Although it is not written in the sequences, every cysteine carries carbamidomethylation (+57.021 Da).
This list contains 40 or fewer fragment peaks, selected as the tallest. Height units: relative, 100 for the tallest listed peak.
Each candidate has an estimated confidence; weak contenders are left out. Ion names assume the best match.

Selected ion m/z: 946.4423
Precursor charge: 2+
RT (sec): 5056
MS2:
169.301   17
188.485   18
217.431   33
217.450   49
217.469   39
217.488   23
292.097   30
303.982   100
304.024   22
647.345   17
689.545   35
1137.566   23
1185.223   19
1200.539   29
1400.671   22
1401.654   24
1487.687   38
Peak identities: 1200.539: y10, 1400.671: y12 +SL, 1487.687: y13 +S, 292.097: b3 +SGM(ox)
Peptide candidates:
#1 SGM(ox)ISSLDFSDIM(ox)STIR [very likely]
Molecular formula: C78H130N20O30S2
Precursor error: -0.1 ppm
Intensity explained: 22%
Cleavages seen: 4 of 16
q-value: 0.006
Source protein: Calcium-binding mitochondrial carrier protein Aralar1 (slc25a12, Q6PFM3)
Organism: Danio rerio
Order taken from the database: S1-M3, S6-L7, D8-R17

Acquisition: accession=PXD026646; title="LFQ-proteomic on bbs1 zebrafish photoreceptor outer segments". Organism of origin: Danio rerio. Experimental condition: material: photoreceptor outer segments (retina); genotype: wild type sibling; time: adult, 5 months; extract: sucrose gradient enriched outer segments. Enzymatic digestion was performed using trypsin. Acquired on Q Exactive HF with HCD.